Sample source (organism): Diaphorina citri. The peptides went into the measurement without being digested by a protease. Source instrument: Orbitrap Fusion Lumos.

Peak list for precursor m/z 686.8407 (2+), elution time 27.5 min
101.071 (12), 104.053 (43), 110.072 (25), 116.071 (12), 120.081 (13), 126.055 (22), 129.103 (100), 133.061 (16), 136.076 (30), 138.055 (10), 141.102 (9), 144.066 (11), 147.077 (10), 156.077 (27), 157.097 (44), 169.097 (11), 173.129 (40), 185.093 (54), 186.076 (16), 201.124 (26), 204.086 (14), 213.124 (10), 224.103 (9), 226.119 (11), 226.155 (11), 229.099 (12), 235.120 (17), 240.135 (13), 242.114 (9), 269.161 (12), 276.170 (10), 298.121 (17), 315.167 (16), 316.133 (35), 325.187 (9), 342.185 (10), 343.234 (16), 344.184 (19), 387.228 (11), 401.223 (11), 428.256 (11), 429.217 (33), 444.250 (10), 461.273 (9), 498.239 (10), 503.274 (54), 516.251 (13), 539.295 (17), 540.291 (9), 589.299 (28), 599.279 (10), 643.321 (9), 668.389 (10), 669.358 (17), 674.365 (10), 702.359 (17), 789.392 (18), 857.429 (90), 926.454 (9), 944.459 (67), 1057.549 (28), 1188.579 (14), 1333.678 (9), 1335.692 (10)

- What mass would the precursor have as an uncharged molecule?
  1371.667 Da; that is (m/z − 1.00728) times 2.

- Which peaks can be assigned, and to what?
  857.43  y7
944.46  y8
185.09  b2
503.27  y4
157.10  a2
104.05  imm(M)
173.13  LS-28 internal
316.13  b3
429.22  b4
1057.55  y9
156.08  y1
201.12  LS internal
110.07  imm(H)
702.36  PQEPHL internal
298.12  b3-18
235.12  PH internal
1188.58  y10
516.25  b5
269.16  y2
229.10  PM internal
101.07  imm(Q)
226.12  PQ internal
401.22  a4
342.19  PML internal
498.24  b5-18
643.32  y11^2
926.45  y8-18

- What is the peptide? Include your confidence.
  {"SPMLSPQEPHLH": "99%"}

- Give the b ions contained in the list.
  b2, b3, b4 and b5.

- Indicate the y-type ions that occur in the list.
  y1, y2, y4, y7, y8, y9, y10 and y11.